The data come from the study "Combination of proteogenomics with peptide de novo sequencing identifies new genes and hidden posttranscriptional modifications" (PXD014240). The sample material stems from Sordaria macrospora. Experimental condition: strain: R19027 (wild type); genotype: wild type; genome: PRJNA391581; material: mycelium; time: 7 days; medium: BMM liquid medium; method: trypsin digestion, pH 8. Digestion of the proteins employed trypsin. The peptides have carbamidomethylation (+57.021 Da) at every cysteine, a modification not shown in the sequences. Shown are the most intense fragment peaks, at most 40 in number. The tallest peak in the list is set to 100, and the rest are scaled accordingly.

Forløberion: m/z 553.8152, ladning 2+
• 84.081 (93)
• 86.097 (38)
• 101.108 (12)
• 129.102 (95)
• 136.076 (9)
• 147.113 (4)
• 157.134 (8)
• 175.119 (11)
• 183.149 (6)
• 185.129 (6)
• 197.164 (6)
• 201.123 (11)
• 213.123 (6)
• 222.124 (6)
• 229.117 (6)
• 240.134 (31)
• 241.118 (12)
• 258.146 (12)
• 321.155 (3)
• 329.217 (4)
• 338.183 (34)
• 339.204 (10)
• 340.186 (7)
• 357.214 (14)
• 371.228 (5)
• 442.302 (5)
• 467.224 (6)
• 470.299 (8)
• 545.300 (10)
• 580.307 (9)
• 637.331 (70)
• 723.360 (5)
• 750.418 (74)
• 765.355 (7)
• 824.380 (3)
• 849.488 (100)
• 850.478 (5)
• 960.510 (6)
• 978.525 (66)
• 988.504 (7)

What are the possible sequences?
KEVLGLEYR, confident, 99%

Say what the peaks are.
{"84.081": "immonium K-NH3", "86.097": "immonium L/I", "101.108": "a1", "136.076": "immonium Y", "175.119": "y1", "201.123": "internal-EV-CO", "229.117": "internal-EV", "240.134": "b2-H2O", "241.118": "b2-NH3", "258.146": "b2", "321.155": "y2-NH3", "329.217": "a3", "338.183": "y2", "339.204": "b3-H2O", "340.186": "b3-NH3", "357.214": "b3", "442.302": "a4", "467.224": "y3", "470.299": "b4", "545.300": "prec-NH3++", "580.307": "y4", "637.331": "y5", "750.418": "y6", "849.488": "y7", "960.510": "y8-H2O", "978.525": "y8"}

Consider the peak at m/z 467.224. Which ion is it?
m/z 467.224 is identified as y3, representing the last 3 residues (EYR), charge 1+.

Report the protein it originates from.
NAD-dependent epimerase/dehydratase domain-containing protein (SMACR_07303, A0A8S8ZPY3), residues 346 to 354.